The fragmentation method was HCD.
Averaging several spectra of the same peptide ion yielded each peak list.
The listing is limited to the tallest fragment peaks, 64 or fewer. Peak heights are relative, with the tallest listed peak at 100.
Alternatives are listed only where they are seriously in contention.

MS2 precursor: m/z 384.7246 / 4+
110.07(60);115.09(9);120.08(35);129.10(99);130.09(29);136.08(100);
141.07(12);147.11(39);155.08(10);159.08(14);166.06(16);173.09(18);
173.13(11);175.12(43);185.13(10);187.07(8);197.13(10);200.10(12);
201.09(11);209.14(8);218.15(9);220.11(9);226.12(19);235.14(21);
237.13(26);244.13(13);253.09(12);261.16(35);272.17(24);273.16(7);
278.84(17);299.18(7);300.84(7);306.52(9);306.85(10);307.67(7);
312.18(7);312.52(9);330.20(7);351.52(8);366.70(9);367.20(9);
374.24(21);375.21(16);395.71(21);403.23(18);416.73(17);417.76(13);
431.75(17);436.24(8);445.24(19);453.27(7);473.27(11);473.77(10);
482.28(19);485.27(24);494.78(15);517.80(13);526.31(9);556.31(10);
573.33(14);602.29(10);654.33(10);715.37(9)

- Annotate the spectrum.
  110.07 (imm. H), 115.09 (a2), 129.10 (y1-H2O), 130.09 (y1-NH3), 147.11 (y1), 244.13 (y2-NH3), 261.16 (y2), 299.18 (b3), 366.70 (b7-NH3^2), 374.24 (y3), 375.21 (b7^2), 431.75 (b8^2), 436.24 (b4), 473.27 (b9-H2O^2), 473.77 (b9-NH3^2), 482.28 (b9^2), 485.27 (y4-NH3), 517.80 (b10^2), 556.31 (y5-NH3), 573.33 (y5)

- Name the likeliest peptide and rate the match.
  AARHKANLTAQINK
Assignment confidence: high
Competing matches: none close

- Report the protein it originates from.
  Small ribosomal subunit protein bS20 (rpsT, P0A7U7), residues 72 to 85.

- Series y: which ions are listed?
  y1, y2, y3 and y5.

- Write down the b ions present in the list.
  b3, b4, b7, b8, b9 and b10.